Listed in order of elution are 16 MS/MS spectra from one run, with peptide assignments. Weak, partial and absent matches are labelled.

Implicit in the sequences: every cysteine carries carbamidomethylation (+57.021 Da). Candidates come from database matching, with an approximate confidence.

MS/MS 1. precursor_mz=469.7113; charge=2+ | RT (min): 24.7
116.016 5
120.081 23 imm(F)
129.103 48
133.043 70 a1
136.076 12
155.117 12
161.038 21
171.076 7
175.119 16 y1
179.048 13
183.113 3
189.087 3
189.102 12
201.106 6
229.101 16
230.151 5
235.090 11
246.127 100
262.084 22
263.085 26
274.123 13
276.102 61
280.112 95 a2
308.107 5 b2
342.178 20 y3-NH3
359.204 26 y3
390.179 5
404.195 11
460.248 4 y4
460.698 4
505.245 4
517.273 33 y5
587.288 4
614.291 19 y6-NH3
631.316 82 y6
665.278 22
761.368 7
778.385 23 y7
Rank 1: CFNGTPSR
Confidence in the match: very high, 99%
Modifications: only the fixed ones
Intensity explained: 48%
Taxon: Solanum lycopersicum

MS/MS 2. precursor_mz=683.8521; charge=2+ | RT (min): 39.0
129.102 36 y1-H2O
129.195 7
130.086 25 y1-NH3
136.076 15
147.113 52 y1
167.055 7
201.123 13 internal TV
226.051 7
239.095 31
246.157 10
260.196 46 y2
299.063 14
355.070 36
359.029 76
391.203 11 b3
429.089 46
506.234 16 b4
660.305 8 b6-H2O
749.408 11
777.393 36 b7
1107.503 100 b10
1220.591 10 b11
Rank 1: RFSDATVQSDIK
Confidence in the match: high, 90%
Modifications: none
Intensity explained: 57%
Taxon: Solanum lycopersicum

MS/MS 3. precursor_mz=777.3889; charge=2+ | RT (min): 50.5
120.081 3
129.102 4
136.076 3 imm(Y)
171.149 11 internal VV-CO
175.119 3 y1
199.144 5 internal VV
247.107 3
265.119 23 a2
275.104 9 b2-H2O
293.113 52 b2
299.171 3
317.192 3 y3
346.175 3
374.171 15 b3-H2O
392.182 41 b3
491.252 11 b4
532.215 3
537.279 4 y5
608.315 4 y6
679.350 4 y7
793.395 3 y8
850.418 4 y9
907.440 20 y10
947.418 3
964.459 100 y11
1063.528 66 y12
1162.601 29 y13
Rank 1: EYVVVGGGNAAGYAAR
Confidence in the match: very high, 99%
Modifications: none
Intensity explained: 95%

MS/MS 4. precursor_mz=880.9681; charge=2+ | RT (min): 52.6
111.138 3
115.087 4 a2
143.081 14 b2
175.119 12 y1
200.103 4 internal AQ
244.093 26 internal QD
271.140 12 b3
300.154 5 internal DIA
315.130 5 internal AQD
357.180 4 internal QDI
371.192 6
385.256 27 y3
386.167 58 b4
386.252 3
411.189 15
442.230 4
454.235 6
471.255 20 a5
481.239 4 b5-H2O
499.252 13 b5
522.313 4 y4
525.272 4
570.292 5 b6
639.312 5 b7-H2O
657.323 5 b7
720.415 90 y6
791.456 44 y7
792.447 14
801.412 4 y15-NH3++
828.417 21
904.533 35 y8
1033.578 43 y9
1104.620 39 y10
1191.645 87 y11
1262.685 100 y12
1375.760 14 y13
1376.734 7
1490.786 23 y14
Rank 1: AAQDIASAELAPTHPIR
Confidence in the match: very high, 99%
Modifications: none
Intensity explained: 89%

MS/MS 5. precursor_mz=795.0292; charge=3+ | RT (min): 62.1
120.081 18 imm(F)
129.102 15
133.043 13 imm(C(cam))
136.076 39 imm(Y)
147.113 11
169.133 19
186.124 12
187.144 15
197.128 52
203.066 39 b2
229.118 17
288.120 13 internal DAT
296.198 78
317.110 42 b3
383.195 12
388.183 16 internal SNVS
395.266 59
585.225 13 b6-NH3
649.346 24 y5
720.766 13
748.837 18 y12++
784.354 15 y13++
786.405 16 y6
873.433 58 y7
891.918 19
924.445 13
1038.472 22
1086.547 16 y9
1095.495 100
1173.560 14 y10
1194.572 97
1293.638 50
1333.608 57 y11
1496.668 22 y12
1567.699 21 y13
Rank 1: SDNVDATLAYCSNVSHNFVNR
Confidence in the match: very high, 99%
Modifications: only the fixed ones
Intensity explained: 43%
Taxon: Solanum lycopersicum

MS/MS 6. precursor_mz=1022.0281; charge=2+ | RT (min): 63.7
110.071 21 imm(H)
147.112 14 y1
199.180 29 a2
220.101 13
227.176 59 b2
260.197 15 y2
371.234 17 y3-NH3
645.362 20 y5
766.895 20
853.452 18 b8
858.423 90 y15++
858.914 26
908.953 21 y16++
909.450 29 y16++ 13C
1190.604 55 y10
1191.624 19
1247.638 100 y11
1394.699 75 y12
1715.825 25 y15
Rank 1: LITPSHFGPGVYEEQQIK
Confidence in the match: high, 90%
Modifications: none
Intensity explained: 88%
Taxon: Solanum lycopersicum

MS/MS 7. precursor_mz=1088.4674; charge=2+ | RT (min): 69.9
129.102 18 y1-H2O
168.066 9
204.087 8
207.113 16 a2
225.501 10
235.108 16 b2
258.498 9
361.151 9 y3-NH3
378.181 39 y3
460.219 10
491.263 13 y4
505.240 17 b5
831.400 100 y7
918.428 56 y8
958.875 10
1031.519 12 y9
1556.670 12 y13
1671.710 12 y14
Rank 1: SFGNVDCSYDLSPQDLCAK
Confidence in the match: high, 90%
Modifications: only the fixed ones
Intensity explained: 85%
Taxon: Solanum lycopersicum

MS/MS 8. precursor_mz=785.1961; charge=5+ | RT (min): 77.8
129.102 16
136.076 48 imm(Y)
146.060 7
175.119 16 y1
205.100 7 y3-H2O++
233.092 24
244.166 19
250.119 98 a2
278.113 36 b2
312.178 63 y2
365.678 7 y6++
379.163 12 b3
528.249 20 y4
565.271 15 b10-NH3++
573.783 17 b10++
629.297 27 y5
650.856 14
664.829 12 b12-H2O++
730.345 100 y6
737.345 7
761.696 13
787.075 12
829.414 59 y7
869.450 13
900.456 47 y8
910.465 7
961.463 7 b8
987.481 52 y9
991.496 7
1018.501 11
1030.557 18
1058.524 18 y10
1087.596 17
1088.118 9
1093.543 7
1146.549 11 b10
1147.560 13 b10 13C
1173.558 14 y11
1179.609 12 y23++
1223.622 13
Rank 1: NYTTERPVNAVTMSPLLNHVVLGGGQDASAVTTTDHR
Confidence in the match: high, 90%
Modifications: none
Intensity explained: 77%
Taxon: Solanum lycopersicum

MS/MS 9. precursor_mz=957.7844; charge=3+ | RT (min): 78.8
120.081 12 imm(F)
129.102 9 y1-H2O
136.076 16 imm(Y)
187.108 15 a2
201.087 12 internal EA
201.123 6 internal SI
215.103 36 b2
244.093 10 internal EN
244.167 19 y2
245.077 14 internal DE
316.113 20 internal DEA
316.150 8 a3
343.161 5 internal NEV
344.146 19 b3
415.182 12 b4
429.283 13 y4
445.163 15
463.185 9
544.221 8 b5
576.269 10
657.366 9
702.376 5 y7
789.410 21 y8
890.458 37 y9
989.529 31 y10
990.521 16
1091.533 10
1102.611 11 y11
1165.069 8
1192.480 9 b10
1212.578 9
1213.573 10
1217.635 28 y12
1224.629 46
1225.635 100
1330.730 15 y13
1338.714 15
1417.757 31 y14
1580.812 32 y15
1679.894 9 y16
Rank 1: VDEAEFEENEVYSIDIVTSTGDGKPK
Confidence in the match: very high, 99%
Modifications: none
Intensity explained: 64%
Taxon: Solanum lycopersicum

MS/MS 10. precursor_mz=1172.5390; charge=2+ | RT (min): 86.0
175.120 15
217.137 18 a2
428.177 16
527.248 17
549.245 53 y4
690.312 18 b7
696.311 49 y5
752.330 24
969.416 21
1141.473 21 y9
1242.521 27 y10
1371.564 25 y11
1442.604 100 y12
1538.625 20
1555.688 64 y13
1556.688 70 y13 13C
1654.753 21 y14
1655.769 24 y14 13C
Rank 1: MLSADTAVIAETGDSWFNCQK
Confidence in the match: high, 90%
Modifications: only the fixed ones
Intensity explained: 81%
Taxon: Solanum lycopersicum

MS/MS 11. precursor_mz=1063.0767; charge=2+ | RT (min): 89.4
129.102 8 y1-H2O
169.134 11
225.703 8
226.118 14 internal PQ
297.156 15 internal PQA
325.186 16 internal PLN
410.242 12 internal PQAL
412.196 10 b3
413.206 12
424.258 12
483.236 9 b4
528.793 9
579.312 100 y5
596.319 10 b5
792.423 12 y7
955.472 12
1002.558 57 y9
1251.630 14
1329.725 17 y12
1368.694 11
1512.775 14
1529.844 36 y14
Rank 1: WPQALSIQAQPLNVPTSFK
Confidence in the match: high, 90%
Modifications: none
Intensity explained: 75%
Taxon: Solanum lycopersicum

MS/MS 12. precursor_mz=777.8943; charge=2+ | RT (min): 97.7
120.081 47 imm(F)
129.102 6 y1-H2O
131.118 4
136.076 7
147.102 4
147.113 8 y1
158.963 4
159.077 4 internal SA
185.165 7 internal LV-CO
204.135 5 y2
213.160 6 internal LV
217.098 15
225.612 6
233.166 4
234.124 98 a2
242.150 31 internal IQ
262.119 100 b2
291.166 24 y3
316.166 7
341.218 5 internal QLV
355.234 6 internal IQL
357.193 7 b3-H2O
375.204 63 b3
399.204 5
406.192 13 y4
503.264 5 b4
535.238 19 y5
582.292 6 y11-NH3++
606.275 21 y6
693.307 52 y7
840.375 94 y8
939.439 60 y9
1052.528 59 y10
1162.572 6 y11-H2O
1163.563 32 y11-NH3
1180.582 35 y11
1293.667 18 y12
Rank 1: NFIQLVFSAEDSGK
Confidence in the match: very high, 99%
Modifications: none
Intensity explained: 94%
Taxon: Solanum lycopersicum

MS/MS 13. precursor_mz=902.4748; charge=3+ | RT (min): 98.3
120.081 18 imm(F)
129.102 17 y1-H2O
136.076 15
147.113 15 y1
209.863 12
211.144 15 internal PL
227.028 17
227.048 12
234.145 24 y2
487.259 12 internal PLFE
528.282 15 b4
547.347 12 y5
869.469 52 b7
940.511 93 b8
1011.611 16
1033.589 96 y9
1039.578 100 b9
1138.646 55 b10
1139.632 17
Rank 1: LREEVLEAVVSNDM[Oxidation]APLFETLVSK
Confidence in the match: high, 90%
Modifications: oxidation on M14
Intensity explained: 86%
Taxon: Solanum lycopersicum

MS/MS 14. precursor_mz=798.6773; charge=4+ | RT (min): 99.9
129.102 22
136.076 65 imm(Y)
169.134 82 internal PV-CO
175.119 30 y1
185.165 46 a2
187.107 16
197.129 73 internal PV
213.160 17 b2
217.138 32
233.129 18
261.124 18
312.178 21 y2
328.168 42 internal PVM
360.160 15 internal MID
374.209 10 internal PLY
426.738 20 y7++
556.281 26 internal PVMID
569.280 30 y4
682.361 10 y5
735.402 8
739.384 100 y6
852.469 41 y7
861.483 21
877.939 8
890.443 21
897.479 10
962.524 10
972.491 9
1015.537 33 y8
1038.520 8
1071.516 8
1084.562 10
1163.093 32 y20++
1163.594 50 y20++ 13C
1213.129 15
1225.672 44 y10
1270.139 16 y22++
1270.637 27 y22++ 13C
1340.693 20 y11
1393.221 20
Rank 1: VLPVMIDVGTDNENLLKDPLYLGLQEHR
Confidence in the match: high, 90%
Modifications: none
Intensity explained: 77%
Taxon: Solanum lycopersicum

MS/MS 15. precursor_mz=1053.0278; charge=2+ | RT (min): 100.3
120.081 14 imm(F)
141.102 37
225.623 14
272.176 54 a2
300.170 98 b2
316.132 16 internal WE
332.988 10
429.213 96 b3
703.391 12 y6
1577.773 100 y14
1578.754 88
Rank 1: LWEVPAEEFDSVIDTNLK
Confidence in the match: low, 60%

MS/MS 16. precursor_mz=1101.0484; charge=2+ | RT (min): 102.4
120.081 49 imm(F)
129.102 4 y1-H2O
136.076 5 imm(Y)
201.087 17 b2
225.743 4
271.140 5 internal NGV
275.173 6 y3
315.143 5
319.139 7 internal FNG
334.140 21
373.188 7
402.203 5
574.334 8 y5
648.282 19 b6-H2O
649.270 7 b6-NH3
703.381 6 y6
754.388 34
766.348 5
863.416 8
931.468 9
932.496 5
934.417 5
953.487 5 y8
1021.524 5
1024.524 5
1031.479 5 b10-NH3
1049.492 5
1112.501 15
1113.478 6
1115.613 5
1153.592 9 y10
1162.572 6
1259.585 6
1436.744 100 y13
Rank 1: EAFFNGVPSVSLSYEWIAGK
Confidence in the match: high, 90%
Modifications: none
Intensity explained: 61%
Taxon: Solanum lycopersicum

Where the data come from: The specimen is from Solanum lycopersicum. The sample: strain: Micro-Tom; material: stamens from 10 mm floral buds. The protein sample was treated with trypsin for digestion. Instrument = Q Exactive.